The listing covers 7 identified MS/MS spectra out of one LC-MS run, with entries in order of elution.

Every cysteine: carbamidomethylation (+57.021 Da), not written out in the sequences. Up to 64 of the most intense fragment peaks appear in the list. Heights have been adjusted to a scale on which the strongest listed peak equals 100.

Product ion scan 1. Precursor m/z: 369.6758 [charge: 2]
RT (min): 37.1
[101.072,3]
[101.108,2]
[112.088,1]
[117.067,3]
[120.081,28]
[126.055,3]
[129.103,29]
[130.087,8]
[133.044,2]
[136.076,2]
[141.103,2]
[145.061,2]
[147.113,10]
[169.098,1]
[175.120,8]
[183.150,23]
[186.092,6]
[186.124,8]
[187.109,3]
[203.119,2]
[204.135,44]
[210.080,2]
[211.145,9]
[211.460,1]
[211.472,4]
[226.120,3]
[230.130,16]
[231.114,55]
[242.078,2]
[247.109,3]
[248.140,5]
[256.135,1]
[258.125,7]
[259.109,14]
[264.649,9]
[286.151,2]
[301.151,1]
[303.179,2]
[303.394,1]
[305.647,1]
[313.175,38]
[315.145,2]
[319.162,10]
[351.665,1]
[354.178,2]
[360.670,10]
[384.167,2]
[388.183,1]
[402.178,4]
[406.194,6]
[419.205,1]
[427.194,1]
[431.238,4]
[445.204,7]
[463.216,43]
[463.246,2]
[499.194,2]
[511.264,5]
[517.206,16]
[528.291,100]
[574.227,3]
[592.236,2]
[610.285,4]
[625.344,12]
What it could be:
#1 QFGSDGK	99%
Molecular formula: C31H47N9O12
Labelled peaks:
a1 101.07
imm(K) 101.11
imm(F) 120.08
y1-H2O 129.10
y1-NH3 130.09
y1 147.11
y2-H2O 186.12
y2-NH3 187.11
y2 204.14
a2 248.14
b2-H2O 258.13
b2-NH3 259.11
y3-H2O 301.15
y6++ 305.65
b3-H2O 315.15
y3 319.16
prec-H2O++ 360.67
y4-H2O 388.18
b4-H2O 402.18
y4 406.19
y5-H2O 445.20
y5 463.22
b5-H2O 517.21
b6-H2O 574.23
b6 592.24
y6 610.29

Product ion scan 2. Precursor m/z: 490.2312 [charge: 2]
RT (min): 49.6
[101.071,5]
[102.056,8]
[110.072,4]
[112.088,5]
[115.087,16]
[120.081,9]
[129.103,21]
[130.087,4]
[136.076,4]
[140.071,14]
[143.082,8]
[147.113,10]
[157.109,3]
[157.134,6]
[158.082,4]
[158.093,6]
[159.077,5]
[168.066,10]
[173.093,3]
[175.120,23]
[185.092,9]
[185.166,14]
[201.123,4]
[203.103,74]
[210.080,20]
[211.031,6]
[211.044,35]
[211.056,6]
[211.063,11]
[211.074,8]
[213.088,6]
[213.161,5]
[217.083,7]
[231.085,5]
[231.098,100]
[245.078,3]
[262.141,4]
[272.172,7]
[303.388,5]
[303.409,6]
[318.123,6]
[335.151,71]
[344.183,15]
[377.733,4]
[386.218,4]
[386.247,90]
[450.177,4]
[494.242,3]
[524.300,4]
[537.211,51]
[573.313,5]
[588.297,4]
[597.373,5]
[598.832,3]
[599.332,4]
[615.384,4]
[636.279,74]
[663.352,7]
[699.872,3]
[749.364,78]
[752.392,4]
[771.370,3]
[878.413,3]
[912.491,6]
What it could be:
#1 TEIVSDCR	99%
Molecular formula: C38H66N12O16S
Labelled peaks:
imm(E) 102.06
imm(R-NH3) 112.09
y1-H2O 157.11
y1-NH3 158.09
y1 175.12
int IV-CO 185.17
a2 203.10
b2-H2O 213.09
int IV 213.16
b2 231.10
y2-NH3 318.12
y2 335.15
b3 344.18
y3 450.18
y4 537.21
y5 636.28
y6 749.36
y7 878.41

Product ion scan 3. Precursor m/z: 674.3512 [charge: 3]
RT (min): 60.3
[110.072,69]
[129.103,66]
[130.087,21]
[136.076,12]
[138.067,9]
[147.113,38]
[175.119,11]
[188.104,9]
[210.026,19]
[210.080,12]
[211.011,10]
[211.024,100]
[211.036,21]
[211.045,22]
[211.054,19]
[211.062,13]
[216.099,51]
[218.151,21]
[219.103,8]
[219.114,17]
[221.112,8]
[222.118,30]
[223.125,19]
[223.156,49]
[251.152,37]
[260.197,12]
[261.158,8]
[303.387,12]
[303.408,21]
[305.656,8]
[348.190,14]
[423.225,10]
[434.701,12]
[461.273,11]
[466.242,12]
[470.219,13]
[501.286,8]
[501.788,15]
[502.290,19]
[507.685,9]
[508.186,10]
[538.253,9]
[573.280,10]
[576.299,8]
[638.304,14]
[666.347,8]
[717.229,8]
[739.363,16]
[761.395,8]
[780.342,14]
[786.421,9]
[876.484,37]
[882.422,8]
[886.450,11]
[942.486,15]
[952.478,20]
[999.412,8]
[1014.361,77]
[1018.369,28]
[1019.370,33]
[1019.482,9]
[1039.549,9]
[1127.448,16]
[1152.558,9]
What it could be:
#1 HIEAHKEHYPLKDFEK	99%
Molecular formula: C93H137N25O26
Labelled peaks:
imm(H) 110.07
y1-H2O 129.10
y1-NH3 130.09
imm(Y) 136.08
y1 147.11
a2 223.16
b2 251.15
y3 423.23
int EAHK 466.24
y4 538.25
b9++ 573.28
y5 666.35
y7 876.48
y15++ 942.49
y8 1039.55
Apparently also in the isolation window: GTRGEHTEAEGGVYDISNK, charge 3, m/z 673.99; its peaks: y2 261.16, y3 348.19, y4 461.27, y5 576.30, b6 638.30, y6 739.36, y9 952.48, y11 1152.56

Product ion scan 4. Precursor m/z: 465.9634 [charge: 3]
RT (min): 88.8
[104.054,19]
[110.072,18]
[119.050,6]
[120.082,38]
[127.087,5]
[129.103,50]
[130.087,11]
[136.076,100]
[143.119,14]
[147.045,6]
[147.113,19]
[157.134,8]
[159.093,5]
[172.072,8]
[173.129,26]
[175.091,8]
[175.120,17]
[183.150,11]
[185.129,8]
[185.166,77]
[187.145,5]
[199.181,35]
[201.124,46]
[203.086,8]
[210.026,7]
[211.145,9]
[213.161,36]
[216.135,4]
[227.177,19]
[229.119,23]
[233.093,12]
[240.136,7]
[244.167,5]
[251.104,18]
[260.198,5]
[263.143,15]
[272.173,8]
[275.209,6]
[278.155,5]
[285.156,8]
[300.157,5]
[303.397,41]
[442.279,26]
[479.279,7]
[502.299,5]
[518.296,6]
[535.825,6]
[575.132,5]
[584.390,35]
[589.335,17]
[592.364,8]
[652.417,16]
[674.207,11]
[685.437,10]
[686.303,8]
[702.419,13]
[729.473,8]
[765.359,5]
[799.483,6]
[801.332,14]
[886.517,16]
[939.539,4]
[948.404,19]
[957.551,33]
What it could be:
#1 LVLIASNTPALRK	99%
Molecular formula: C63H114N18O17
Labelled peaks:
y1-H2O 129.10
y1-NH3 130.09
y1 147.11
a2 185.17
b2 213.16
y9++ 479.28
y10++ 535.83
y5 584.39
y11++ 592.36
y6 685.44
y7 799.48
y8 886.52
y9-H2O 939.54
y9 957.55

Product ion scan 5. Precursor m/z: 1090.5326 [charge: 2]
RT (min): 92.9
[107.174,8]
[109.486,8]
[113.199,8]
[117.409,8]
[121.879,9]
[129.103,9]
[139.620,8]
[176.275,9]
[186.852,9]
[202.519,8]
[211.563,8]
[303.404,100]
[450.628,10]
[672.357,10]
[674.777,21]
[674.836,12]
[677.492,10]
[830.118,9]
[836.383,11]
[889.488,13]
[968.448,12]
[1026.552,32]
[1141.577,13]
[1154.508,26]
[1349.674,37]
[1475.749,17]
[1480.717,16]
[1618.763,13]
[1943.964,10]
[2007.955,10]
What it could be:
#1 YAINTHMHADHITGSGWLR	90%
Molecular formula: C96H142N30O27S
Labelled peaks:
y8 889.49
b8 968.45
y9 1026.55
y10 1141.58
b10 1154.51
y12 1349.67
y13 1480.72

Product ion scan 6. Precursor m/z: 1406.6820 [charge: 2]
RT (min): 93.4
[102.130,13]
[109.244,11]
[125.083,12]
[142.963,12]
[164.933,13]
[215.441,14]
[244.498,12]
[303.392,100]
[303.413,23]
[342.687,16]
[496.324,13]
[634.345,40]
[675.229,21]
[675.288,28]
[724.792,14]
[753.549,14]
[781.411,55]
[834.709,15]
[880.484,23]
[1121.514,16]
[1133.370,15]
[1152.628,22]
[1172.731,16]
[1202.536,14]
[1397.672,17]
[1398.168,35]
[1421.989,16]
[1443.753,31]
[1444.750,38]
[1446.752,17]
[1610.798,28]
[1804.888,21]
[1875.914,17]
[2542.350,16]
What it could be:
#1 TSSGIEFNTAGHSNQESGKVFGSLETK	90%
Molecular formula: C119H186N34O45
Labelled peaks:
y6 634.35
y7 781.41
y8 880.48
y11 1152.63
b12 1202.54
prec-H2O++ 1397.67
prec-NH3++ 1398.17
y15 1610.80
y17 1804.89
y18 1875.91

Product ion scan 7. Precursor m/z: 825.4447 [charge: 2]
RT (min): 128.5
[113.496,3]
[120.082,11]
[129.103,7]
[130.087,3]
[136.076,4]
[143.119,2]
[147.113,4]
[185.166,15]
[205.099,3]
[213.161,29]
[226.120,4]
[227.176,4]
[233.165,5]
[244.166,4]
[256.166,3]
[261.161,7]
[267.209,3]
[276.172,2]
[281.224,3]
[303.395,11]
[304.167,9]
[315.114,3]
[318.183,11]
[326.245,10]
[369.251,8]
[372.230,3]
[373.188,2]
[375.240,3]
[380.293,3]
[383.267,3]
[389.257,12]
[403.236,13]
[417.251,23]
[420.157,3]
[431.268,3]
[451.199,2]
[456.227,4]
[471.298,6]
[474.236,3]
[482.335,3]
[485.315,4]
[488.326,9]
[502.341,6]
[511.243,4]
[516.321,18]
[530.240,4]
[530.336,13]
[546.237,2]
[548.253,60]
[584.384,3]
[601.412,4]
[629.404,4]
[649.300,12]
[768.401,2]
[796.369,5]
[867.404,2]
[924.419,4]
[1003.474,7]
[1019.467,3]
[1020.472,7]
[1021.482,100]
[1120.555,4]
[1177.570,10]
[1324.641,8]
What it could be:
#1 VIIFGVPGAFTPGCSK	99%
Molecular formula: C77H120N18O20S
Labelled peaks:
imm(F) 120.08
y1-H2O 129.10
y1-NH3 130.09
y1 147.11
a2 185.17
int FG 205.10
b2 213.16
int PGA 226.12
int II 227.18
int IF-CO 233.17
int IF 261.16
int FGV 304.17
int PGC 315.11
int IFG 318.18
b3 326.25
int PGAF 373.19
int IFGV 417.25
int IIFG 431.27
y4 451.20
int PGAFT 474.24
a5 502.34
y10++ 511.24
y5-H2O 530.24
b5 530.34
y5 548.25
a6 601.41
b6 629.40
y6 649.30
y7 796.37
y8 867.40
y10-H2O 1003.47
y10 1021.48
y11 1120.56
y12 1177.57
y13 1324.64

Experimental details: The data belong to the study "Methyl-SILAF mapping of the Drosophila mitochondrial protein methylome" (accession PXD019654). The sample material stems from Drosophila melanogaster. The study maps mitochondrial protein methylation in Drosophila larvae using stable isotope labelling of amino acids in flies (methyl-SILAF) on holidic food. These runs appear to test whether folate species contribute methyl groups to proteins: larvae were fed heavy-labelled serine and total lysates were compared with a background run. Proteins were cut into peptides with trypsin. The technique used to fragment the peptides was HCD.